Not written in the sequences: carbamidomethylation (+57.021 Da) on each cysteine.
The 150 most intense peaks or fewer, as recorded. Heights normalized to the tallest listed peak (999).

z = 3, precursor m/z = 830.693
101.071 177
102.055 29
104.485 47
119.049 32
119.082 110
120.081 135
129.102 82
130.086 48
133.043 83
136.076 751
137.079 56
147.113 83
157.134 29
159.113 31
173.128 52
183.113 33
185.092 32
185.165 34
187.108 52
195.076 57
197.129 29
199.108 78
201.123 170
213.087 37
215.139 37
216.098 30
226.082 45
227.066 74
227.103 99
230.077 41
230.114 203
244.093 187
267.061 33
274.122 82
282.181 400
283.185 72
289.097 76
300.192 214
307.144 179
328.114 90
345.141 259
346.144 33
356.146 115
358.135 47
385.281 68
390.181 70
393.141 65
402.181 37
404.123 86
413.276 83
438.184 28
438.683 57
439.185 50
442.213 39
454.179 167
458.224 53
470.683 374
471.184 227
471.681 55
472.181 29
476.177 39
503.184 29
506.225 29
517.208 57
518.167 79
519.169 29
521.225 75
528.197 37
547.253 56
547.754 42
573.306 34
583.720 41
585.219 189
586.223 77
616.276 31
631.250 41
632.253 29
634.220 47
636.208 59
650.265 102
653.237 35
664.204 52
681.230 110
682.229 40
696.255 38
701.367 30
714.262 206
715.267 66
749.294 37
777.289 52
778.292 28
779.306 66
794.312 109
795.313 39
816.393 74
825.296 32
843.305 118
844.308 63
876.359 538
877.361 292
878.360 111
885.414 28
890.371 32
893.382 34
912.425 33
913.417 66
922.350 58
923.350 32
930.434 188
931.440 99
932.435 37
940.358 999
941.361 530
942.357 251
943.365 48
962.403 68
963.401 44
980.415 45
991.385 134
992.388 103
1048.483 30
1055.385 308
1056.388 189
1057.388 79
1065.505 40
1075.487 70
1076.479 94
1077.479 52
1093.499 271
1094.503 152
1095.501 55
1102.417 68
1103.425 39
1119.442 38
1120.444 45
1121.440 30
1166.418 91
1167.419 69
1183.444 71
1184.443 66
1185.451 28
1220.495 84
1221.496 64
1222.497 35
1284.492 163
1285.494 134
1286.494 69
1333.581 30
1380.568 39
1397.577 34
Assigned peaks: 147.113 = y1 +K | 307.144 = y2 +C | 454.179 = y3 +M[Oxidation] | 585.219 = y4 +M | 714.262 = y5 +E | 843.305 = y6 +E | 940.358 = y7 +P | 470.683 = y7^2 | 1055.385 = y8 +D | 528.197 = y8^2 | 1183.444 = y9 +Q | 1284.492 = y10 +T | 1397.577 = y11 +L | 201.123 = b2 +LS | 300.192 = b3 +V | 413.276 = b4 +L | 573.306 = b5 +C | 701.367 = b6 +Q | 816.393 = b7 +D | 930.434 = b8 +N | 1093.499 = b9 +Y | 129.102 = y1-H2O | 130.086 = y1-NH3 | 390.181 = y3-CH4SO | 521.225 = y4-CH4SO | 650.265 = y5-CH4SO | 696.255 = y5-H2O | 779.306 = y6-CH4SO | 825.296 = y6-H2O | 876.359 = y7-CH4SO | 922.350 = y7-H2O | 438.683 = y7-CH4SO^2 | 991.385 = y8-CH4SO | 1119.442 = y9-CH4SO | 1166.418 = y9-NH3 | 1220.495 = y10-CH4SO | 1333.581 = y11-CH4SO | 183.113 = b2-H2O | 282.181 = b3-H2O | 912.425 = b8-H2O | 913.417 = b8-NH3 | 1075.487 = b9-H2O | 1076.479 = b9-NH3 | 173.128 = a2 | 385.281 = a4 | 1065.505 = a9 | 159.113 = internal-SV-CO | 185.092 = internal-DP-CO | 187.108 = internal-SV | 197.129 = internal-LT-H2O | 199.108 = internal-PE-CO | 213.087 = internal-DP | 215.139 = internal-LT | 216.098 = internal-QD-CO | 227.103 = internal-PE | 230.077 = internal-DN | 230.114 = internal-TQ | 244.093 = internal-QD | 274.122 = internal-LC | 289.097 = internal-CQ | 345.141 = internal-TQD | 356.146 = internal-PEE | 358.135 = internal-QDN | 393.141 = internal-DNY | 402.181 = internal-LCQ | 404.123 = internal-CQD | 458.224 = internal-LTQD | 506.225 = internal-DNYL | 517.208 = internal-LCQD | 518.167 = internal-CQDN | 634.220 = internal-PEEMM[Oxidation] | 101.071 = Q immonium | 102.055 = E immonium | 133.043 = C(cam) immonium | 136.076 = Y immonium | 137.079 = Y immonium iso1 | 283.185 = b3-H2O iso1 | 346.144 = internal-TQD iso1 | 439.185 = y7-CH4SO^2 iso1 | 471.184 = y7^2 iso1 | 519.169 = internal-CQDN iso1 | 586.223 = y4 iso1 | 715.267 = y5 iso1 | 844.308 = y6 iso1 | 877.361 = y7-CH4SO iso1 | 878.360 = y7-CH4SO iso2 | 923.350 = y7-H2O iso1 | 931.440 = b8 iso1 | 941.361 = y7 iso1 | 942.357 = y7 iso2 | 943.365 = y7 iso3 | 992.388 = y8-CH4SO iso1 | 1056.388 = y8 iso1 | 1057.388 = y8 iso2 | 1077.479 = b9-NH3 iso1 | 1094.503 = b9 iso1 | 1095.501 = b9 iso2 | 1120.444 = y9-CH4SO iso1 | 1121.440 = y9-CH4SO iso2 | 1167.419 = y9-NH3 iso1 | 1184.443 = y9 iso1 | 1185.451 = y9 iso2 | 1221.496 = y10-CH4SO iso1 | 1222.497 = y10-CH4SO iso2 | 1285.494 = y10 iso1 | 1286.494 = y10 iso2
Match: LSVLCQDNYLTQDPEEMM[Oxidation]CK
Certainty: 98%
Formula: C102H164N26O38S4
Theoretical neutral mass: 2489.0583 Da
Intensity explained: 85%
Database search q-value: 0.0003
Protein match: Complement factor H-related protein C (Cfhr4, Q0KHD3)
Residues: 536-555
Species: Mus musculus
Residues whose order the peaks leave open: L1-S2

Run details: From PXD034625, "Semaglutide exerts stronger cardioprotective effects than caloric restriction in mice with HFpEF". The specimen is from Mus musculus. Sample details: material: blood plasma. For digestion, trypsin was used. Fragment ions were generated by HCD.